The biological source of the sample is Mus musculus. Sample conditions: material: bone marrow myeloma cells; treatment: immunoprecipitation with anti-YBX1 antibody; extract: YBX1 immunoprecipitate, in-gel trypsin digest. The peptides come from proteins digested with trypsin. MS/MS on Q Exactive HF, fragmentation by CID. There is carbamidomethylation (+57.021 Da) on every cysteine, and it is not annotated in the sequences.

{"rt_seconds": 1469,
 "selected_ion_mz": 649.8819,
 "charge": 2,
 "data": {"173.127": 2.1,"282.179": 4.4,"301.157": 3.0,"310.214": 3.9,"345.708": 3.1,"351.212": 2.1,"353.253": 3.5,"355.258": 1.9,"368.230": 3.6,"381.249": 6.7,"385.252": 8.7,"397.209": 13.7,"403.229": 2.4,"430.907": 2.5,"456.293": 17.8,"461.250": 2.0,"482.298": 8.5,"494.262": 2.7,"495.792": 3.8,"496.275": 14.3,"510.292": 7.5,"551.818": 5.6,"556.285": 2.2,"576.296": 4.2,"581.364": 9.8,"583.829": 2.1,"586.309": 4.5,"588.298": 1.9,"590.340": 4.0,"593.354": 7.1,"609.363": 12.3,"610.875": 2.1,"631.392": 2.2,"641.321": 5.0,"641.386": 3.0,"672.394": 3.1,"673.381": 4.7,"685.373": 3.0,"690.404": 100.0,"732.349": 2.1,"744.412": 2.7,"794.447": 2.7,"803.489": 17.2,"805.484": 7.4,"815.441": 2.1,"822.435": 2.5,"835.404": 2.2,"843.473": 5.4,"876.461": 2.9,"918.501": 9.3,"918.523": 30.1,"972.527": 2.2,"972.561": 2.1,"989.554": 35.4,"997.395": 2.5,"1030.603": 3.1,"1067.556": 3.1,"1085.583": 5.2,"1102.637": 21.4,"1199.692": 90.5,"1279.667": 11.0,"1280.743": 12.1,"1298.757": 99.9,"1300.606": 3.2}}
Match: VPLADIPHAPIR 0.99
Modified residues: none | Chemical formula: C60H99N17O15 | Monoisotopic mass: 1297.7507 Da | Precursor mass error: -1.1 ppm | Intensity explained: 79% | Backbone bonds with an ion: 9 of 11 | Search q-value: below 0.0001 | Protein: Dual specificity protein phosphatase 14 (Dusp14, Q9JLY7) | Taxon: Mus musculus | Observed mass: 1297.749 Da | Residues whose order the peaks leave open: P10-R12
Fragment annotation: 385.25 = y3 | 456.29 = y4 | 593.35 = y5 | 690.40 = y6 | 345.71 = y6^2+ | 803.49 = y7 | 918.52 = y8 | 989.55 = y9 | 1102.64 = y10 | 551.82 = y10^2+ | 1199.69 = y11 | 310.21 = b3 | 381.25 = b4 | 496.28 = b5 | 609.36 = b6 | 843.47 = b8 | 368.23 = y3-17 | 673.38 = y6-17 | 972.53 = y9-17 | 353.25 = a4 | 581.36 = a6 | 1298.76 = precursor | 282.18 = internal PLA | 397.21 = internal PLAD | 510.29 = internal PLADI